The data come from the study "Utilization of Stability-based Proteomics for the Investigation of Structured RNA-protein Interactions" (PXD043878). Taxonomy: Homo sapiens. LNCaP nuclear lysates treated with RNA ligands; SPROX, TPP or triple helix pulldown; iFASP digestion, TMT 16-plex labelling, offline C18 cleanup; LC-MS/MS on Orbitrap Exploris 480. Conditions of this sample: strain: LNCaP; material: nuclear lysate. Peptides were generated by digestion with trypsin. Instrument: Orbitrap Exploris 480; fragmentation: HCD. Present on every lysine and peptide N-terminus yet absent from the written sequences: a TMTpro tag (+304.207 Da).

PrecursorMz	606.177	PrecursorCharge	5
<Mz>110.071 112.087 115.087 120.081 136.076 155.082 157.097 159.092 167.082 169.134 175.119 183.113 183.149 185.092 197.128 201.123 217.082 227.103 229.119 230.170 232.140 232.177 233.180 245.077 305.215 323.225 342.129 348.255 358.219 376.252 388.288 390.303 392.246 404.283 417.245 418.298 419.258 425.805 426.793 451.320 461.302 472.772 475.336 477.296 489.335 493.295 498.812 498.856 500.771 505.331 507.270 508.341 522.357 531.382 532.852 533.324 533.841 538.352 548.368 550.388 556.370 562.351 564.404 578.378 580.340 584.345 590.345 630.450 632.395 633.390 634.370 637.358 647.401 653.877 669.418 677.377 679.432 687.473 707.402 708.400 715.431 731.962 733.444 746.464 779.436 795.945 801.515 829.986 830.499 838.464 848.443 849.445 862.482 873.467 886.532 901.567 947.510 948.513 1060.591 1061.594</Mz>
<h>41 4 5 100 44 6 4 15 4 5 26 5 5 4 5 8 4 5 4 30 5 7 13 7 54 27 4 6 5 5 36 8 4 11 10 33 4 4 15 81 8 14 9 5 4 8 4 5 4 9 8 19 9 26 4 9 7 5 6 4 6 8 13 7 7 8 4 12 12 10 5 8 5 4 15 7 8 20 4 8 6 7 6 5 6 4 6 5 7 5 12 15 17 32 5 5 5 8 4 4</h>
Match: LLVGVDEKLNPEDIKK - 98%
Modified residues: only the fixed ones | Elemental formula: C113[13C]28H240N24[15N]8O38 | Matched intensity: 23% | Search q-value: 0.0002 | Protein match: ATP-citrate synthase (ACLY, P53396) | Protein positions: 152-167 | Species: Homo sapiens | Precursor neutral mass: 3025.849 Da | Stretches of unproven order: V5-D6, E7-K8, L9-N10, P11-E12, I14-K15
Fragment matches: 451.320 = y1, 305.215 = intact tag, 418.298 = b1, 531.382 = b2, 687.473 = b4, 669.418 = y6^2, 630.450 = b3, 390.303 = a1, 731.962 = b8^2, 556.370 = y4^2, 901.567 = b6, 498.856 = y3^2